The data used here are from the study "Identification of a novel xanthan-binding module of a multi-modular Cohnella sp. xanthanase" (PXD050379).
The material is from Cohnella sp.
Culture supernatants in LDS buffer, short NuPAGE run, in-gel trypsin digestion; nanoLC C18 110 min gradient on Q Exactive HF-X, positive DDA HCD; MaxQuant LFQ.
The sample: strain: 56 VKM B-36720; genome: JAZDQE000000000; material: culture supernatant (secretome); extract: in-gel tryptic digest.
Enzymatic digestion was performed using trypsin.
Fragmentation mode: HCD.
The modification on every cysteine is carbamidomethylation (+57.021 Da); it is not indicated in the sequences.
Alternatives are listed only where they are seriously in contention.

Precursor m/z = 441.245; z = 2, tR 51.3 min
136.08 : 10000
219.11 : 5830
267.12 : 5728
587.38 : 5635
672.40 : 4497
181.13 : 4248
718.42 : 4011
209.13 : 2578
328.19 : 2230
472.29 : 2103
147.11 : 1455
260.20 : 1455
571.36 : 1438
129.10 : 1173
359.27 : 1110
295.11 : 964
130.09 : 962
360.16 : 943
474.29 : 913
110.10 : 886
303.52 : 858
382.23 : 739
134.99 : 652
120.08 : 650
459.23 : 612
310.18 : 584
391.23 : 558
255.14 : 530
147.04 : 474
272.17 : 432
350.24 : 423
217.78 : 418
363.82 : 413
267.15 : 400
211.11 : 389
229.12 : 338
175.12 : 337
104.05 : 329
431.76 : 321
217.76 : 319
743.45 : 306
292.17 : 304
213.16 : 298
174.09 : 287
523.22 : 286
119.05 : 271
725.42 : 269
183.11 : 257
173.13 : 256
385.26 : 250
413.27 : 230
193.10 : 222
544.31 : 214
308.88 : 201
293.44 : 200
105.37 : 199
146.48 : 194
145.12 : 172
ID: YMLDVLK, probability 0.99
Calculated monoisotopic mass: 880.4728 Da
Matched intensity: 53%
Measured neutral mass: 880.475 Da
Fragment assignments: 147.11 = y1, 260.20 = y2, 359.27 = y3, 474.29 = y4, 587.38 = y5, 718.42 = y6, 295.11 = b2, 523.22 = b4, 129.10 = y1-H2O, 130.09 = y1-NH3, 267.12 = a2, 213.16 = internal-VL, 229.12 = internal-LD, 328.19 = internal-LDV, 360.16 = internal-MLD, 459.23 = internal-MLDV, 104.05 = M immonium, 136.08 = Y immonium